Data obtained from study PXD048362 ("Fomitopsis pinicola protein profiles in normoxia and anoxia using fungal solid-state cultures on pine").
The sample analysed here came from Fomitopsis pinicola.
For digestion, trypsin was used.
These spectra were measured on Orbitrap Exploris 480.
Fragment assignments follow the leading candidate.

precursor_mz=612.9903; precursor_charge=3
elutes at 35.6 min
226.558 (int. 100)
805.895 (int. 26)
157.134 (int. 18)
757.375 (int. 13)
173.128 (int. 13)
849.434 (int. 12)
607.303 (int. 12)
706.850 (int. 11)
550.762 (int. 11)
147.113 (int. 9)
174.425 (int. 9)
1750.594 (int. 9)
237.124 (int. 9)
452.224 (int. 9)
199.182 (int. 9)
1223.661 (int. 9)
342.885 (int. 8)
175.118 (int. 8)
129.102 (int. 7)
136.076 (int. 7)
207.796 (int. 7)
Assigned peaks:
ion	m/z
y1 +R	175.118
y11++	550.762
y12++ +I	607.303
y14++ +AQ	706.850
y15++ +T	757.375
y16++ +P	805.895
a2	199.182
Suggested sequence: IIPTAQIGDGDAARGPER
ID confidence: 0.90
PTMs: none
Calculated mass: 1835.9490 Da
Error: +0.1 ppm
Cleavages seen: 6 of 17
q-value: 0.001
Protein match: TFIIS N-terminal domain-containing protein (FOMPIDRAFT_1036327, S8E8T5)
Position in protein: 266-283